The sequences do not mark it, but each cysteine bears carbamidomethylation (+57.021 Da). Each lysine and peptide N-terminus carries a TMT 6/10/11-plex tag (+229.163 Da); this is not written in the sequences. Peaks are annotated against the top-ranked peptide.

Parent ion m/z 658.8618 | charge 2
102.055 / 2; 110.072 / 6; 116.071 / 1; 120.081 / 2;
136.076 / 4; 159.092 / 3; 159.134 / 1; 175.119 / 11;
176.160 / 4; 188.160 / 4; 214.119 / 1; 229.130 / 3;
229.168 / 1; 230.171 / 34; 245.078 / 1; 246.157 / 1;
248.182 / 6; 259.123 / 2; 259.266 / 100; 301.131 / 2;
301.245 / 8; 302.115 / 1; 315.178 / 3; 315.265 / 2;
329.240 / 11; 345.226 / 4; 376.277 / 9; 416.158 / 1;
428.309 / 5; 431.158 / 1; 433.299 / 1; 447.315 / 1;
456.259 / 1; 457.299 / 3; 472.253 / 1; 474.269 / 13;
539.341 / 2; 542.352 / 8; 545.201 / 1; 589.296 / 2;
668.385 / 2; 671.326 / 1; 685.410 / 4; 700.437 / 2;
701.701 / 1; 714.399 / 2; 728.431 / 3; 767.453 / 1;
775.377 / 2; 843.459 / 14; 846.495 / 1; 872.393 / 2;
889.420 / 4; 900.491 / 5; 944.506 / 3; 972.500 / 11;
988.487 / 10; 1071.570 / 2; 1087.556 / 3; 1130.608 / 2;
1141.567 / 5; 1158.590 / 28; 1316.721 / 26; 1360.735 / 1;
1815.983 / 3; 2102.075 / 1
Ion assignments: 175.119 = y1, 246.157 = y2, 345.226 = y3, 474.269 = y4, 589.296 = y5, 775.377 = y6, 889.420 = y7, 988.487 = y8, 329.240 = b1, 428.309 = b2, 542.352 = b3, 728.431 = b4, 843.459 = b5, 972.500 = b6, 1071.570 = b7, 229.130 = y2-NH3, 456.259 = y4-H2O, 872.393 = y7-NH3, 301.245 = a1, 700.437 = a4, 944.506 = a6, 1316.721 = parent, 416.158 = internal NWD, 431.158 = internal WDE, 545.201 = internal NWDE, 102.055 = E immonium, 159.092 = W immonium, 230.171 = tag ion
Match: VVNWDEVAR [0.99]
Modified residues: only the fixed ones | Explained intensity: 46% | From protein: Superoxide dismutase [Mn] (sodA, P54375) | Taxon: Bacillus subtilis | Specificity: one end was not made by the enzyme | Residues the ladder does not order: none

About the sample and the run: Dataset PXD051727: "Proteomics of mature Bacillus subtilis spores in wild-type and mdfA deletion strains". Organism: Bacillus subtilis PY79. The sample: strain: PY79; material: mature spores; extract: high pH reversed-phase peptide fraction; fraction: 4. Proteins were cut into peptides with trypsin. Analysis was carried out on Orbitrap Fusion.